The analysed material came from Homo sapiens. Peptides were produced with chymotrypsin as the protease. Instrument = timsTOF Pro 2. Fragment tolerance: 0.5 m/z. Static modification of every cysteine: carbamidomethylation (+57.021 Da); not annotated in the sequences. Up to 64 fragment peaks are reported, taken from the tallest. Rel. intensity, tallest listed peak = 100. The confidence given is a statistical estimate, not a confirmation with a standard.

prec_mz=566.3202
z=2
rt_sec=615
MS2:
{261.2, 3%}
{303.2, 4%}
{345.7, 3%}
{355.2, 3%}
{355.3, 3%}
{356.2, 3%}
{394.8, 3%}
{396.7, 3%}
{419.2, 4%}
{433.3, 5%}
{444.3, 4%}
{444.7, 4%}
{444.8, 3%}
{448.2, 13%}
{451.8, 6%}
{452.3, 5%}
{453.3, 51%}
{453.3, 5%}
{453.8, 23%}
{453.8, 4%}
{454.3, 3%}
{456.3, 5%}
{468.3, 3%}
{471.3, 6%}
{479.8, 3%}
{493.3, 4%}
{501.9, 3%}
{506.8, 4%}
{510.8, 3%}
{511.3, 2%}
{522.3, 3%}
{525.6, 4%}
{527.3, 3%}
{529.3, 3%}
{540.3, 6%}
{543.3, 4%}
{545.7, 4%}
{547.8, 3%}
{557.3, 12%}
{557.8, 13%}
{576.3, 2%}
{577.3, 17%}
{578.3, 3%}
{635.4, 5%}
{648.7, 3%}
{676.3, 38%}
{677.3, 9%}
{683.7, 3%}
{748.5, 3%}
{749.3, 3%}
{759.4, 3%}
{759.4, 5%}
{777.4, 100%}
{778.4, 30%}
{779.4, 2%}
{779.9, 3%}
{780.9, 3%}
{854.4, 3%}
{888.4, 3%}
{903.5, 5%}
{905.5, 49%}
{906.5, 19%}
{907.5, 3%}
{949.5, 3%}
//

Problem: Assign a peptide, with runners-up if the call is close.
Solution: LIKTVETRDG
Confidence: secure, 99%

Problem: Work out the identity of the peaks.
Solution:
448.2	y4
577.3	y5
676.3	y6
777.4	y7
905.5	y8
453.3	y8++
355.2	b3
456.3	b4
759.4	y7-H2O
888.4	y8-NH3
557.3	precursor-H2O++
578.3	y5 isotope
677.3	y6 isotope
778.4	y7 isotope
906.5	y8 isotope

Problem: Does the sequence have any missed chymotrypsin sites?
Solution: Yes; the enzyme missed 1, after L1.

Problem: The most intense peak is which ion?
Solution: The m/z 777.4 peak is y7, meaning the last 7 residues (TVETRDG), charge 1+.

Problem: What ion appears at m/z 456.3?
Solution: m/z: 456.3 | Ion: b4 | Description: the first 4 residues (LIKT), charge 1+